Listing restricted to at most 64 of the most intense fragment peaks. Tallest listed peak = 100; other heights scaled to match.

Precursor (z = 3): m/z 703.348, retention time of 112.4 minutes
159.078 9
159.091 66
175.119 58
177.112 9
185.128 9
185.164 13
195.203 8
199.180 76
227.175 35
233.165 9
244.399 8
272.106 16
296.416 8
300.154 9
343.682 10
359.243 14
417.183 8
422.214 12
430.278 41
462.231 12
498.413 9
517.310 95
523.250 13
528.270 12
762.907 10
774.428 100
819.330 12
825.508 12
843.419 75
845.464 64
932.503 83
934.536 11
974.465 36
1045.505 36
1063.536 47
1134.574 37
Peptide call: ILEGDPAFMAMSAAWSAALR
Assignment confidence: 0.99
Next best: -
Chemical formula: C94H146N24O27S2
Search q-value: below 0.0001
Source protein: 20S proteasome, A and B subunits (Pden_0826, A1B094)
Residues: 225-244
Peaks accounted for: 159.078 [internal SA], 159.091 [imm(W)], 175.119 [y1], 185.128 [internal AL], 199.180 [a2], 227.175 [b2], 300.154 [internal LEG], 343.682 [y6-NH3++], 359.243 [y3], 430.278 [y4], 517.310 [y5], 528.270 [b5], 774.428 [y7], 843.419 [b8], 845.464 [y8], 932.503 [y9], 974.465 [b9], 1045.505 [b10], 1063.536 [y10], 1134.574 [y11]

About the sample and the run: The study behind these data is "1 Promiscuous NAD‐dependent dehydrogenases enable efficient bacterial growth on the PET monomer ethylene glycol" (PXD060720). The biological source of the sample is Paracoccus denitrificans SD1. Conditions of this sample: material: cells. The peptides result from digestion with trypsin. Peptides were fragmented with HCD and the spectra were recorded on Orbitrap Exploris 480.